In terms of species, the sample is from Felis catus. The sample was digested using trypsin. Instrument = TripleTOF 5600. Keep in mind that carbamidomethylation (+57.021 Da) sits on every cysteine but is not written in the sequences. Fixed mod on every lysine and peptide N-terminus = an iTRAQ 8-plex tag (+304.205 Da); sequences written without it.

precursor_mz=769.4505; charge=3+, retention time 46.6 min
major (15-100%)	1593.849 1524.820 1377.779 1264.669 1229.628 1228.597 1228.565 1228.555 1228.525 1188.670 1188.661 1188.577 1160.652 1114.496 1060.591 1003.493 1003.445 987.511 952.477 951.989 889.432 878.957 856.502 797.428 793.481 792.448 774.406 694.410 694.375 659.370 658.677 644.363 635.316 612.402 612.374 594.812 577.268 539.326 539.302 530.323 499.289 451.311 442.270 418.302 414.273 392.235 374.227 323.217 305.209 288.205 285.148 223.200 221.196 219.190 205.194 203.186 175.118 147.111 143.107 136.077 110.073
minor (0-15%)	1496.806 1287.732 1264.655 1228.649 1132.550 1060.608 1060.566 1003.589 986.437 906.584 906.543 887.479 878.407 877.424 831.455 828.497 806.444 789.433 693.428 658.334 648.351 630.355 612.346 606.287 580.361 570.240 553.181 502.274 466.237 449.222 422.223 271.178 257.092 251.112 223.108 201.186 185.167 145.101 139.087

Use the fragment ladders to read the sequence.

With a charge of 3+, the precursor at m/z 769.4505 amounts to 2305.330 Da as a neutral molecule.

y ions: C-terminus first, starting mass water plus a proton (19.018):
y1 451.311: +432.293 = K(+304.21)
y2 580.361: +129.050 = E
y3 694.410: +114.049 = N
y4 793.481: +99.071 = V
MH+ - last y ion: 1512.86 = a gap, left open

With a proton (1.007) as the starting point, the b ladder from the N-terminus reads:
b1 442.270: +441.263 = H with the terminal +304.21
b2 499.289: +57.019 = G
b3 612.374: +113.085 = L/I
b5 856.502: +244.128 = a gap, perhaps F + P, or L/I + M
b7 1060.591: +204.089 = a gap, perhaps F + G
b8 1188.661: +128.070 = Q
b9 1287.732: +99.071 = V

Between the cleavages of b 1287.732 and y 793.481, by the precursor mass: 226.13 = a gap, left open

These steps get as far as HGL<244.128><204.089>QV<226.13>VNEK, leaving the gaps open. I and L are not distinguished.

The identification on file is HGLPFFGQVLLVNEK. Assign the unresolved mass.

Gap 244.128 -> PF (244.121)
Gap 204.089 -> FG (204.090)
Gap 226.13 -> LL (226.168)
Peptide mass: 2305.341 Da (calculated).

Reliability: 99%
Peak annotations:
ion	m/z
H immonium	110.073
a1	414.273
b1	442.270
y1	451.311
b2	499.289
y2	580.361
b3	612.374
b9++	644.363
y3	694.410
y4	793.481
b5	856.502
y5	906.543
b7	1060.591
a8	1160.652
b8	1188.661
b9	1287.732